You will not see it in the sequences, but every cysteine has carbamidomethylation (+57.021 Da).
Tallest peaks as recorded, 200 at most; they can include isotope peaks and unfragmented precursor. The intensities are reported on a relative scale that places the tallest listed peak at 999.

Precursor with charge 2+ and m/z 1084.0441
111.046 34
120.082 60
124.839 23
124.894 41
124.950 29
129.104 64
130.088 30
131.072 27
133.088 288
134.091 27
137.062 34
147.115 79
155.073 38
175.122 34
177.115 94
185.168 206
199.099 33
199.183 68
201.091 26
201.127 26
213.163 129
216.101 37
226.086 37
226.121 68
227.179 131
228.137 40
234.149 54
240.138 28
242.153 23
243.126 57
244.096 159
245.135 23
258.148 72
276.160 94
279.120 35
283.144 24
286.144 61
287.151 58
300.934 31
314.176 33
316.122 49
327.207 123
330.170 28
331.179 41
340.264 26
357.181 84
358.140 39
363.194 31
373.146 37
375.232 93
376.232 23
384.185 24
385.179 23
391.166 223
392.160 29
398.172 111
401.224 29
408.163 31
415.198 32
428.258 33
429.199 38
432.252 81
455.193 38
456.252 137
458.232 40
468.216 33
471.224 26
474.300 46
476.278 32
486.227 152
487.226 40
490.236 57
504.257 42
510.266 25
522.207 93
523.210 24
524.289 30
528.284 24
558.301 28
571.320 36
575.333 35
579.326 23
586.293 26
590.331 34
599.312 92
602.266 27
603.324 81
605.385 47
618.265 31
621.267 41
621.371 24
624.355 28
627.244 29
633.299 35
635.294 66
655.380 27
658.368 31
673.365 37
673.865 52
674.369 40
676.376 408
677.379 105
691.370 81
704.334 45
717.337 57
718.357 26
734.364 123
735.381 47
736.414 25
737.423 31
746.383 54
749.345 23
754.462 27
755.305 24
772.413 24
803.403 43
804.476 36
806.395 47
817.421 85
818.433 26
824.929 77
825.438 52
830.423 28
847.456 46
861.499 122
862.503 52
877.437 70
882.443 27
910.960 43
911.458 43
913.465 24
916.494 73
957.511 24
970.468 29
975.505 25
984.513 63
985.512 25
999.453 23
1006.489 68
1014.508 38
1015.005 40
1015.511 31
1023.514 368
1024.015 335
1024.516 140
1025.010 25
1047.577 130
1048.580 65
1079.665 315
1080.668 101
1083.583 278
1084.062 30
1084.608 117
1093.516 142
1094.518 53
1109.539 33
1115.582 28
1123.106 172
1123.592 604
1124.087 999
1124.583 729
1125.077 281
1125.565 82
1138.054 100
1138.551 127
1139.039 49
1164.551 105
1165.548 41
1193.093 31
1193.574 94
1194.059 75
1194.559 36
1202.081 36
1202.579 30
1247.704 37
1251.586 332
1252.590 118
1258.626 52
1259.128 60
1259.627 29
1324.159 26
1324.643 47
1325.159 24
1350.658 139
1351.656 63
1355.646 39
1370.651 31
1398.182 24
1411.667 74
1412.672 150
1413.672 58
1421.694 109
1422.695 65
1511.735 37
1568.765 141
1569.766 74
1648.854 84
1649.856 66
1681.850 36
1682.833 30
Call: GLDAEIFAVSASEADTNLESK 99%
Modifications: none
Monoisotopic mass: 2166.0328 Da
Precursor error: +18.8 ppm
Explained intensity: 19%
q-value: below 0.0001
Measured neutral mass: 2166.074 Da
Marked peaks: 120.082 = immonium F | 129.104 = y1-H2O | 130.088 = y1-NH3 | 147.115 = y1 | 234.149 = y2 | 258.148 = a3 | 286.144 = b3 | 314.176 = internal AEI | 330.170 = internal LES | 357.181 = b4 | 363.194 = y3 | 458.232 = a5 | 468.216 = b5-H2O | 476.278 = y4 | 486.227 = b5 | 487.226 = b5 13C | 571.320 = a6 | 599.312 = b6 | 673.365 = y6-H2O | 691.370 = y6 | 746.383 = b7 | 806.395 = y7 | 817.421 = b8 | 877.437 = y8 | 916.494 = b9 | 1006.489 = y9 | 1093.516 = y10 | 1094.518 = y10 13C | 1164.551 = y11 | 1165.548 = y11 13C | 1251.586 = y12 | 1252.590 = y12 13C | 1350.658 = y13 | 1351.656 = y13 13C | 1421.694 = y14 | 1422.695 = y14 13C | 1568.765 = y15 | 1569.766 = y15 13C | 1681.850 = y16
Probably co-isolated: LLLSGGNVGGGDNFENFVVEK [z=2] - 227.179 = b2 | 276.160 = y2 | 340.264 = b3 | 375.232 = y3 | 474.300 = y4 | 621.371 = y5 | 1125.565 = y9 | 1411.667 = y13

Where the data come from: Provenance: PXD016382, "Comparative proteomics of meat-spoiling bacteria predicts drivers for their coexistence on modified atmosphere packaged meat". Sample details: material: bacterial cells; medium: meat simulation medium; time: exponential growth phase. The proteins were cleaved with trypsin. Instrument used: Q Exactive HF-X. Fragmentation used: HCD.